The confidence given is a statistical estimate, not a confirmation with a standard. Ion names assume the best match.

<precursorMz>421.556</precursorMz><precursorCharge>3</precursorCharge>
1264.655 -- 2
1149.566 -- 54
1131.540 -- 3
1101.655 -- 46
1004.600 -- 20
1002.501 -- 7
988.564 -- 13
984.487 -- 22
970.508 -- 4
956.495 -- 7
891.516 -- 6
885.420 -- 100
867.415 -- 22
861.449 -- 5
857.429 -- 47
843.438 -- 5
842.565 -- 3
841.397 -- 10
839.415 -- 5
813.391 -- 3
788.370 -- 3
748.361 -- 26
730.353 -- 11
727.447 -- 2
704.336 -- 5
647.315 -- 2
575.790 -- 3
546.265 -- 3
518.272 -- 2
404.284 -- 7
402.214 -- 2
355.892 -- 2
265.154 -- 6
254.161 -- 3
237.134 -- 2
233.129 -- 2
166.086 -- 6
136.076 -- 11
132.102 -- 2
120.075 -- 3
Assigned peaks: y1 +F = 166.086 | y2 +V = 265.154 | y3 +H = 402.214 | y9 = 1149.566 | b7 = 861.449 | b7-H2O = 843.438 | Imm-Y = 136.076
Call: LPRYETTHVF (90%)
Bond coverage: 4 of 9
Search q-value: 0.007
Observed mass: 1261.646 Da
Residues the ladder does not order: P2-T7

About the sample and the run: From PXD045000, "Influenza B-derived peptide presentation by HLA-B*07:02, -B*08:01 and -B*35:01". Sample species: Homo sapiens. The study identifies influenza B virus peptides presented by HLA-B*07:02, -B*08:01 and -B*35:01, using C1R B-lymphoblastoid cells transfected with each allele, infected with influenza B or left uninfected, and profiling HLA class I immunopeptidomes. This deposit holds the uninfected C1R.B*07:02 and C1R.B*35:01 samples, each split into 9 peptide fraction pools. Recorded for this sample: strain: C1R.B*07:02; material: B-lymphoblastoid cells; genotype: transfected with HLA-B*07:02; treatment: uninfected; extract: HLA class I peptides immunopurified with W6/32 antibody; fraction: pool 8. Measurement was carried out with no protease digestion. Measured on Q Exactive.